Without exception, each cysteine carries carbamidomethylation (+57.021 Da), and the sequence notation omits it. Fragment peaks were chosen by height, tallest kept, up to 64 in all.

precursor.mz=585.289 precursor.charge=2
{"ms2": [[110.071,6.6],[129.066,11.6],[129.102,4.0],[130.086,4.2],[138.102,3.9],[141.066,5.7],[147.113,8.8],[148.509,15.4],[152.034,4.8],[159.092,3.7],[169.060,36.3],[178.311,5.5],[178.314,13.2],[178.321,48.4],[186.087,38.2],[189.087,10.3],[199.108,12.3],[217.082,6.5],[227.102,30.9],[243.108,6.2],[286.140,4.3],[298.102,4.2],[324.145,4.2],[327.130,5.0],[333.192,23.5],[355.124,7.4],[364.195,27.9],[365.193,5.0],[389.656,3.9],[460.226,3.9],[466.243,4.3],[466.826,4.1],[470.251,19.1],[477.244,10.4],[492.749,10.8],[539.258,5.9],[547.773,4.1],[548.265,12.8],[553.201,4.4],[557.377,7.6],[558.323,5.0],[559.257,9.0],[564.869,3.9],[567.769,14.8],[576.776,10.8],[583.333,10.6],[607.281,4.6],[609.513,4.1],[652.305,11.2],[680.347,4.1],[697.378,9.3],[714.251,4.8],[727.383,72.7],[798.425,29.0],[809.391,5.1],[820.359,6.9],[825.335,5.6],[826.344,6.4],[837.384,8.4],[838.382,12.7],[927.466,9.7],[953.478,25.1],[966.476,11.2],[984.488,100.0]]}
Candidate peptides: {"GQGETNLHWK": "almost certain"}
Matched intensity: 48%; Cleavages seen: 8 of 9; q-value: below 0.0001
Identified fragments:
mz,ion
110.071,imm(H)
129.102,y1-18
130.086,y1-17
147.113,y1
159.092,imm(W)
169.060,b2-17
186.087,b2
243.108,b3
324.145,internal-HW
333.192,y2
355.124,b4-17
365.193,internal-NLH
466.243,internal-TNLH
470.251,y3
492.749,y8(2+)
547.773,y9-18(2+)
548.265,y9-17(2+)
576.776,p-17(2+)
583.333,y4
680.347,y5-17
697.378,y5
798.425,y6
809.391,a8
820.359,b8-17
837.384,b8
927.466,y7
966.476,y8-18
984.488,y8

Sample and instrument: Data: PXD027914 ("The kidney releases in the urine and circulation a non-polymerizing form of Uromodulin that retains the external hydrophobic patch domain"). The sample: organism: Homo sapiens; method: Orbitrap Fusion Lumos, trypsin digest, EThcD. The digestion used trypsin. Fragmentation was done with HCD.